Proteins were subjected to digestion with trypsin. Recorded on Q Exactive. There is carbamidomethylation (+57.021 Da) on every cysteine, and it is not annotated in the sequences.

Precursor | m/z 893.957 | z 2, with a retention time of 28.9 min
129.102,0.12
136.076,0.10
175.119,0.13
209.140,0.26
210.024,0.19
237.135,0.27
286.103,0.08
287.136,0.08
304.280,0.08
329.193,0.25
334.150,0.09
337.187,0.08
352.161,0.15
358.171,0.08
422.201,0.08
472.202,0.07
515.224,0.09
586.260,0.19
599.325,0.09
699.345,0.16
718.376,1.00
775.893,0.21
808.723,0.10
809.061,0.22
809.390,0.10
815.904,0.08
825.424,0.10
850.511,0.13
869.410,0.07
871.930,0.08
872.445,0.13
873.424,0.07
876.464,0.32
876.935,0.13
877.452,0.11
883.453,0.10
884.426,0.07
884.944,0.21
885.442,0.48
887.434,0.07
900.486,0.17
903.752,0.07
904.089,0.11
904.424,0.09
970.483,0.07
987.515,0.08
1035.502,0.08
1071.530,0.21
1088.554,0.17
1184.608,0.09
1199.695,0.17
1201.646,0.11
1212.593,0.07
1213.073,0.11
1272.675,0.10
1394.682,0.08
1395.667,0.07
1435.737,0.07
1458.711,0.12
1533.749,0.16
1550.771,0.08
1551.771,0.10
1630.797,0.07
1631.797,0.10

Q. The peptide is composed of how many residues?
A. Its length is 17 residues.

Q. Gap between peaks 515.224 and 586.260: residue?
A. Delta = 71.036; match: alanine (A) (residue mass 71.037).

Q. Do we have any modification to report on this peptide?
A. No reportable modification.

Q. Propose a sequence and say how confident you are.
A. HVDYAITSPFGGGRPGR (prob. 0.99)

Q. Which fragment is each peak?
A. 175.119 is y1, 329.193 is y3, 900.486 is y9, 987.515 is y10, 1088.554 is y11, 1201.646 is y12, 1272.675 is y13, 1435.737 is y14, 718.376 is y14++, 1550.771 is y15, 775.893 is y15++, 825.424 is y16++, 237.135 is b2, 352.161 is b3, 515.224 is b4, 586.260 is b5, 699.345 is b6, 887.434 is b8, 1458.711 is b14, 883.453 is y9-NH3, 970.483 is y10-NH3, 1071.530 is y11-NH3, 1184.608 is y12-NH3, 1533.749 is y15-NH3, 334.150 is b3-H2O, 869.410 is b8-H2O, 209.140 is a2, 884.944 is precursor-H2O++, 885.442 is precursor-NH3++, 136.076 is Y immonium, 1551.771 is y15 isotope

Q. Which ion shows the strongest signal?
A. The ion y14++ gives the peak at m/z 718.376; it corresponds to the last 14 residues (YAITSPFGGGRPGR), charge 2+.